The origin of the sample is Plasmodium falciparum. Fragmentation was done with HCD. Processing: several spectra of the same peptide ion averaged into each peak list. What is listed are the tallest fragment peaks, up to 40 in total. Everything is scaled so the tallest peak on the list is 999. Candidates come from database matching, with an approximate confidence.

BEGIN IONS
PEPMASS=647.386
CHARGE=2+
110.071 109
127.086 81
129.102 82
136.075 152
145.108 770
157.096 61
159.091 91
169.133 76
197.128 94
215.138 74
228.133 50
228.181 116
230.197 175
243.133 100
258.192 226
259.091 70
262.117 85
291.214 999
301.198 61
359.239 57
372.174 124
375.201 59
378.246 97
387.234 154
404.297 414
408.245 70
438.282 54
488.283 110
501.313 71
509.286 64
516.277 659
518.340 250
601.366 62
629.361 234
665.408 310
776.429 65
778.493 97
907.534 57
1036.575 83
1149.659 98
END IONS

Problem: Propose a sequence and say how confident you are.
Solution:
1. (+144.10)-LEEIFNLK(+144.10)	0.99

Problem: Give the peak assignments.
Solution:
291.214  y1+
145.108  tag ion
516.277  b3+
404.297  y2+
665.408  y4+
518.340  y3+
629.361  b4+
258.192  b1+
230.197  a1+
387.234  b2+
372.174  internal-EEI
488.283  a3+
243.133  internal-EI
778.493  y5+
262.117  internal-FN
1036.575  y7+
215.138  internal-EI-CO
501.313  y3-NH3+
259.091  internal-EE
776.429  b5+
601.366  a4+
375.201  internal-IFN
359.239  a2+
907.534  y6+
228.133  internal-NL

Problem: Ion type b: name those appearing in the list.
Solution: b1, b2, b3, b4 and b5.

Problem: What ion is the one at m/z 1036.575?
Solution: The ion observed at m/z 1036.575 is y7+. It represents the last 7 residues (EEIFNLK), charge 1+.